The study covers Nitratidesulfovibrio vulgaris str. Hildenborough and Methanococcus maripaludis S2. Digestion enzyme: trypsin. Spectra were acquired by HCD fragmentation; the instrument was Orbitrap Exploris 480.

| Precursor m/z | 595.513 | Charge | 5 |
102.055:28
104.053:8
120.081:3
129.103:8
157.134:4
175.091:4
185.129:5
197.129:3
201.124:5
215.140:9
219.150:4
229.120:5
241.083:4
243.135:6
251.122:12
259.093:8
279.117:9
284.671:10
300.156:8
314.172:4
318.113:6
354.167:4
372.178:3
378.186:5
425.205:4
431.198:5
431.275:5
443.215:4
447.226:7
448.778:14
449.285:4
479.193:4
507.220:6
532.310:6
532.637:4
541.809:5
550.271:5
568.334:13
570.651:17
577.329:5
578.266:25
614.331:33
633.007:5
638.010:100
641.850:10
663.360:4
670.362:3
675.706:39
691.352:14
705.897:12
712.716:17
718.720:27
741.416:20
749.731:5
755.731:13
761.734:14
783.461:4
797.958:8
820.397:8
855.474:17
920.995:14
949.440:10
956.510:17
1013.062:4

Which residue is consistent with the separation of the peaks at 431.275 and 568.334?
Subtraction gives 137.059, which matches the residue mass of histidine (H) (137.059).

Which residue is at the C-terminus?
K, that is, lysine.

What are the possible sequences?
MFVEALEEIAMDIAKEAADLSKHAGRK 0.99

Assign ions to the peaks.
y_18(3+) 638.01, y_19(3+) 675.71, y_17(3+) 614.33, imm(E) 102.06, y_20(3+) 718.72, b_5 578.27, y_14(2+) 741.42, y_16(3+) 570.65, y_18(2+) 956.51, y_16(2+) 855.47, b_6 691.35, y_8(2+) 448.78, y_21(3+) 761.73, y_17(2+) 921.00, y_5 568.33, y_13(2+) 705.90, a_2 251.12, b_8 949.44, y_12(2+) 641.85, y_5(2+) 284.67, b_2 279.12, int LE-CO 215.14, int VEA 300.16, imm(M) 104.05, b_7 820.40, y_1-H2O 129.10, int EE 259.09, y_15(2+) 797.96, int FVEA 447.23, int AMD 318.11, y_15(3+) 532.31, int LE 243.14, int IAMD 431.20, int VE 229.12, int AL 185.13, y_4 431.28, y_11(2+) 577.33, a_5 550.27, y_10(2+) 541.81, b_3 378.19, int LS 201.12, int EAL 314.17, int EE-H2O 241.08, int AL-CO 157.13, a_6 663.36, int LEE-H2O 354.17, y_7 783.46, y_19(2+) 1013.06, int EALE 443.22, imm(F) 120.08, int LEE 372.18

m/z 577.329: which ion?
The signal at m/z 577.329 is annotated y_11(2+): the last 11 residues (AADLSKHAGRK), charge 2+.